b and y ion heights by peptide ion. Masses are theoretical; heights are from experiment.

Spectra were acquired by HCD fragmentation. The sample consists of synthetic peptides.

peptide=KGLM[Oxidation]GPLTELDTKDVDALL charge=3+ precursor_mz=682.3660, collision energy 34
132.102; I=100 "y1" / 186.124; I=2 "b2" / 245.186; I=31 "y2" / 252.136; I=3 "b5++" / 299.208; I=5 "b3" / 300.662; I=2 "b6++" /
407.728; I=3 "b8++" / 431.250; I=1 "y4" / 446.243; I=4 "b4" / 472.250; I=1 "b9++" / 503.265; I=7 "b5" / 586.305; I=1 "b11++" /
600.317; I=2 "b6" / 616.324; I=3 "y11++" / 636.829; I=2 "b12++" / 700.876; I=2 "b13++" / 713.401; I=16 "b7" / 758.390; I=28 "b14++" /
773.440; I=2 "y7" / 800.427; I=2 "y15++" / 807.924; I=15 "b15++" / 814.449; I=10 "b8" / 865.438; I=25 "b16++" / 900.956; I=17 "b17++" /
943.492; I=18 "b9" / 957.498; I=4 "b18++" / 989.515; I=3 "y9" / 1056.576; I=7 "b10" / 1171.603; I=9 "b11" / 1272.650; I=4 "b12"

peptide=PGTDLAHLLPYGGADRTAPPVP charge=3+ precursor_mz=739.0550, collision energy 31
116.071; I=100 "y1" / 155.081; I=2 "b2" / 215.139; I=1 "y2" / 256.129; I=1 "b3" / 312.192; I=1 "y3" / 346.672; I=14 "b7++" /
371.156; I=6 "b4" / 403.214; I=18 "b8++" / 409.245; I=12 "y4" / 459.756; I=14 "b9++" / 484.240; I=3 "b5" / 508.282; I=1 "b10++" /
555.277; I=7 "b6" / 589.814; I=1 "b11++" / 682.354; I=1 "b14++" / 692.336; I=16 "b7" / 739.867; I=7 "b15++" / 805.420; I=22 "b8" /
868.442; I=4 "b17++" / 903.960; I=78 "b18++" / 918.504; I=34 "b9" / 923.495; I=6 "y9" / 952.487; I=7 "b19++" / 980.516; I=1 "y10" /
980.518; I=1 "y19++" / 1001.013; I=9 "b20++" / 1037.537; I=18 "y11" / 1050.547; I=37 "b21++" / 1297.654; I=7 "y13"

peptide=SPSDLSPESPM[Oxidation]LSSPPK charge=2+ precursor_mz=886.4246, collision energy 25
147.113; I=1 "y1" / 185.092; I=5 "b2" / 244.166; I=2 "y2" / 272.124; I=3 "b3" / 341.218; I=21 "y3" / 387.151; I=21 "b4" /
428.250; I=7 "y4" / 500.235; I=37 "b5" / 515.282; I=5 "y5" / 587.267; I=49 "b6" / 593.295; I=9 "y11++" / 628.366; I=1 "y6" /
636.811; I=5 "y12++" / 684.320; I=1 "b7" / 693.353; I=1 "y13++" / 750.866; I=1 "y14++" / 775.402; I=1 "y7" / 794.382; I=2 "y15++" /
813.362; I=5 "b8" / 842.909; I=5 "y16++" / 872.455; I=13 "y8" / 900.395; I=6 "b9" / 959.487; I=10 "y9" / 997.447; I=1 "b10" /
1088.529; I=3 "y10" / 1144.483; I=1 "b11" / 1185.582; I=100 "y11" / 1257.567; I=2 "b12" / 1272.614; I=44 "y12" / 1344.599; I=2 "b13" /
1385.698; I=6 "y13" / 1431.631; I=5 "b14" / 1500.725; I=3 "y14" / 1528.684; I=1 "b15" / 1587.757; I=3 "y15"

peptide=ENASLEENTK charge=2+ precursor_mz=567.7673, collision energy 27
147.113; I=15 "y1" / 244.093; I=30 "b2" / 315.130; I=14 "b3" / 362.203; I=14 "y3" / 491.246; I=34 "y4" / 620.289; I=100 "y5" /
733.373; I=69 "y6" / 820.405; I=99 "y7" / 891.442; I=62 "y8"

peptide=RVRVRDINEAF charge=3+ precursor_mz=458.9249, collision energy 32
166.086; I=73 "y1" / 206.643; I=1 "b3++" / 237.123; I=12 "y2" / 334.227; I=9 "b5++" / 391.741; I=22 "b6++" / 448.283; I=6 "b7++" /
505.304; I=40 "b8++" / 569.826; I=100 "b9++" / 605.344; I=36 "b10++"

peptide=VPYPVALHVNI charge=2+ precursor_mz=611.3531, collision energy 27
132.102; I=17 "y1" / 197.128; I=51 "b2" / 431.761; I=15 "y8++" / 439.250; I=22 "b8++" / 482.272; I=16 "y4" / 513.293; I=15 "y9++" /
561.819; I=39 "y10++" / 862.515; I=100 "y8" / 1025.578; I=28 "y9"

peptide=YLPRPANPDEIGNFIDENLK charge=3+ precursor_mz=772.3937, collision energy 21
147.113; I=8 "y1" / 260.197; I=5 "y2" / 277.155; I=49 "b2" / 374.240; I=8 "y3" / 496.756; I=8 "y8++" / 503.282; I=8 "y4" /
512.764; I=9 "b9++" / 525.267; I=7 "y9++" / 530.309; I=4 "b4" / 577.285; I=86 "b10++" / 581.809; I=21 "y10++" / 618.309; I=38 "y5" /
627.361; I=9 "b5" / 633.828; I=47 "b11++" / 646.330; I=7 "y11++" / 662.338; I=31 "b12++" / 698.398; I=4 "b6" / 719.360; I=21 "b13++" /
731.393; I=57 "y6" / 752.370; I=29 "y13++" / 792.894; I=52 "b14++" / 809.391; I=2 "y14++" / 812.441; I=33 "b7" / 844.910; I=4 "y15++" /
849.436; I=14 "b15++" / 878.462; I=36 "y7" / 893.436; I=6 "y16++" / 971.471; I=5 "b17++" / 971.487; I=5 "y17++" / 992.505; I=27 "y8" /
1020.013; I=94 "y18++" / 1024.521; I=8 "b9" / 1028.492; I=4 "b18++" / 1049.526; I=100 "y9" / 1076.555; I=3 "y19++" / 1085.034; I=7 "b19++" /
1153.564; I=44 "b10" / 1162.610; I=19 "y10" / 1266.648; I=5 "b11" / 1291.653; I=9 "y11" / 1323.669; I=5 "b12"